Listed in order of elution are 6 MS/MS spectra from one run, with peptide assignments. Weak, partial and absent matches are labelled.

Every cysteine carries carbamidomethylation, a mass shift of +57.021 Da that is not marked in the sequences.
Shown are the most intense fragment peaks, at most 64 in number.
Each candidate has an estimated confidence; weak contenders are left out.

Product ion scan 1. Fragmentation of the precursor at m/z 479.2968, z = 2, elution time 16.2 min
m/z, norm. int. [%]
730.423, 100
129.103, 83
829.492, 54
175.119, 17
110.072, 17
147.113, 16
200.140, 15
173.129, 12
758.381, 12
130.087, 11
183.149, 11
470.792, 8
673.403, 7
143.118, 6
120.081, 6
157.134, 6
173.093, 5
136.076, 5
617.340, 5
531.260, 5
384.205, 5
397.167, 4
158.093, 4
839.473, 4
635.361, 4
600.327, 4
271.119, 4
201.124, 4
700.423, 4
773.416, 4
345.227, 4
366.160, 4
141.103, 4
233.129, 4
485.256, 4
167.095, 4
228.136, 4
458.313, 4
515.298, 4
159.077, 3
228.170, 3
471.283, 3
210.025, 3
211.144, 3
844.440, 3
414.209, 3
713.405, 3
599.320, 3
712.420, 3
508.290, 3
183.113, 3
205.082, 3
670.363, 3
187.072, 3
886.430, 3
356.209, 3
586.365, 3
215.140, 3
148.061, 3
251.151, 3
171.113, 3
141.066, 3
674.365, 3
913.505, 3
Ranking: {"KVGSQLGLR": "confident"}
Fragment ions: {"y1-NH3": 158.093, "y1": 175.119, "b2-NH3": 211.144, "b2": 228.170, "y3": 345.227, "y4": 458.313, "parent-NH3^2+": 470.792, "y5": 586.365, "y6": 673.403, "y7-H2O": 712.420, "y7-NH3": 713.405, "y7": 730.423, "y8": 829.492}

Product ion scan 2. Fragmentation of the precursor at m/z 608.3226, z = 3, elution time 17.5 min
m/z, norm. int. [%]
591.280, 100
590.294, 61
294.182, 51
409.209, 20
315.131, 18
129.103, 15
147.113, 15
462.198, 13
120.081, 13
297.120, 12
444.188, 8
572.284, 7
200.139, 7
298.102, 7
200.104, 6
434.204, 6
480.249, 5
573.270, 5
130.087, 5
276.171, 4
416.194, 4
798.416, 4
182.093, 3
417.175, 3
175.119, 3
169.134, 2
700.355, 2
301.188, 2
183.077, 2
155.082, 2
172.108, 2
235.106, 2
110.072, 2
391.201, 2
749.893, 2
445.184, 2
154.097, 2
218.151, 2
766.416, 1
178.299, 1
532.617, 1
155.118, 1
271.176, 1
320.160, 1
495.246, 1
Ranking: {"NIPVGSTVHNVEM(ox)KPGK": "fairly confident"}
Fragment ions: {"immonium H": 110.072, "y1-H2O": 129.103, "y1-NH3": 130.087, "y1": 147.113, "a2": 200.139, "y3": 301.188, "y15^3+": 532.617, "y13^2+": 700.355, "y14^2+": 749.893, "y15-CH4SO^2+": 766.416, "y15^2+": 798.416}

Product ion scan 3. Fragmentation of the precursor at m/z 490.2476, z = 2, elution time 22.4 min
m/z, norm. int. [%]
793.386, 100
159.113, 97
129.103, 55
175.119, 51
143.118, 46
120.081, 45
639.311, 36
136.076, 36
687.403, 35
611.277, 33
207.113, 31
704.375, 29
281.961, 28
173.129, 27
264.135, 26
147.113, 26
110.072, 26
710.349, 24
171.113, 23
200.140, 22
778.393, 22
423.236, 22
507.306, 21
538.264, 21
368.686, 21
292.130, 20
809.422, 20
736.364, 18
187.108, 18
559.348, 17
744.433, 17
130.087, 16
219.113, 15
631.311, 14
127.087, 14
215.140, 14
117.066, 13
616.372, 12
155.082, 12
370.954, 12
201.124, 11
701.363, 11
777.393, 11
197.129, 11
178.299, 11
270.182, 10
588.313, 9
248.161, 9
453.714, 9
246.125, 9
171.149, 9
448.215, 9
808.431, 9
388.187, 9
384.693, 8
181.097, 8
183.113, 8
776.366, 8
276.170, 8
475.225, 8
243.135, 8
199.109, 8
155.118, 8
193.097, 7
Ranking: {"SVGPTDFTR": "confident"}
Fragment ions: {"immonium F": 120.081, "a2": 159.113, "y1": 175.119, "b2": 187.108, "y2": 276.170, "y6^2+": 368.686, "y7-H2O^2+": 388.187, "y3": 423.236, "y4": 538.264, "y5": 639.311, "y6": 736.364, "y7-NH3": 776.366, "y7": 793.386}

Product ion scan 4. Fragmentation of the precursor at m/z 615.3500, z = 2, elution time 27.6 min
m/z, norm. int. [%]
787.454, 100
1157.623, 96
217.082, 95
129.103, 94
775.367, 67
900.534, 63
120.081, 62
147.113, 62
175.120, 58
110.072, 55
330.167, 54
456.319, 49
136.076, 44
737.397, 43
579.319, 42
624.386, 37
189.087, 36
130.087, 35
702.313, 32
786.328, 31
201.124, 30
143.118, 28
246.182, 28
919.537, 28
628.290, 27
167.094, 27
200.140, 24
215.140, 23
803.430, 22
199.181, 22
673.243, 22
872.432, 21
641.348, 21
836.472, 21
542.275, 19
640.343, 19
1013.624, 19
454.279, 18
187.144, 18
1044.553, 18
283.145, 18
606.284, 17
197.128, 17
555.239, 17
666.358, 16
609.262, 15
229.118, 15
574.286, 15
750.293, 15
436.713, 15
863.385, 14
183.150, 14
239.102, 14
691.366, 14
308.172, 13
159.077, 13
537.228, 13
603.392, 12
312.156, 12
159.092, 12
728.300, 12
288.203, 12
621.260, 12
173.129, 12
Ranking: {"SEIIYGIHAVK": "fairly confident"}
Fragment ions: {"immonium H": 110.072, "y1-H2O": 129.103, "y1-NH3": 130.087, "immonium Y": 136.076, "y1": 147.113, "a2": 189.087, "b2": 217.082, "y2": 246.182, "int(GIH)": 308.172, "b3-H2O": 312.156, "b3": 330.167, "y4": 454.279, "y6": 624.386, "y7": 787.454, "y8": 900.534, "y9": 1013.624}

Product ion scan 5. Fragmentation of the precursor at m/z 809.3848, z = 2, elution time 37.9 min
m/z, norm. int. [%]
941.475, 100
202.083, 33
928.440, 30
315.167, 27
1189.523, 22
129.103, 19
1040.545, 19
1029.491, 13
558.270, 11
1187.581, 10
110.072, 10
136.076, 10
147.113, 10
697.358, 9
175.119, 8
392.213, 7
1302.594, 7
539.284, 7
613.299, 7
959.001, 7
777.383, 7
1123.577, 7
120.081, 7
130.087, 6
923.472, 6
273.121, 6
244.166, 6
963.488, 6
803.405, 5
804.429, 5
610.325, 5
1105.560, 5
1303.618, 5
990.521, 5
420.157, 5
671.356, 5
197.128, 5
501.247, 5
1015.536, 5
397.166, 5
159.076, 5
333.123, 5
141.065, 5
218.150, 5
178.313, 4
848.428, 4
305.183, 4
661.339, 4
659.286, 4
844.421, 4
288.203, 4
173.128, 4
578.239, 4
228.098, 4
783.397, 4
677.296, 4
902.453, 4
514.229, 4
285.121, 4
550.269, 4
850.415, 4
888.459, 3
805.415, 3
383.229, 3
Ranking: {"GTSGQM(ox)VPFSAFSSAK": "confident"}
Fragment ions: {"immonium F": 120.081, "y1-H2O": 129.103, "y1-NH3": 130.087, "b2-H2O": 141.065, "y1": 147.113, "b2": 159.076, "y2": 218.150, "b3-H2O": 228.098, "int(SGQ)": 273.121, "b4-H2O": 285.121, "y3": 305.183, "int(GQM(ox))": 333.123, "y4": 392.213, "int(SGQM(ox))": 420.157, "b6-CH4SO": 514.229, "y5": 539.284, "int(PFSAF)": 550.269, "y6": 610.325, "b7-CH4SO": 613.299, "b7-H2O": 659.286, "b7": 677.296, "y7": 697.358, "parent-CH4SO^2+": 777.383, "y8": 844.421, "y9-H2O": 923.472, "y9": 941.475, "y10": 1040.545, "y11-CH4SO": 1123.577, "y11": 1187.581}

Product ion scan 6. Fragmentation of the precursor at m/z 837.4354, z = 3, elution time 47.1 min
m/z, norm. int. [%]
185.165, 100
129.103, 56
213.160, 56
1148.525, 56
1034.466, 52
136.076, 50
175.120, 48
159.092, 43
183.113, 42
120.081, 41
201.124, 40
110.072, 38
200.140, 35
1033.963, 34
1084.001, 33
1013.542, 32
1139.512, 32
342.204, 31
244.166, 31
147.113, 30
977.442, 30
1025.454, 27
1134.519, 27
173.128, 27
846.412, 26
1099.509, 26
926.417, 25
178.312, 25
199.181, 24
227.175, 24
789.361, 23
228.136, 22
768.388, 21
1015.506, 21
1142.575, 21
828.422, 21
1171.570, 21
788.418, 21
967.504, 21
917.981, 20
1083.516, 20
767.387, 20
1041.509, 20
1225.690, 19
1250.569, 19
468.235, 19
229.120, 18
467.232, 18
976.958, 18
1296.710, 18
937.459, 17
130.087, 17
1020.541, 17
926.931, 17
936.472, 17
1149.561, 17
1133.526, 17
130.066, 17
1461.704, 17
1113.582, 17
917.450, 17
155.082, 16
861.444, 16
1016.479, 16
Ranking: not identified

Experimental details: Digestion of the proteins employed trypsin. Acquired on Orbitrap Fusion Lumos with HCD.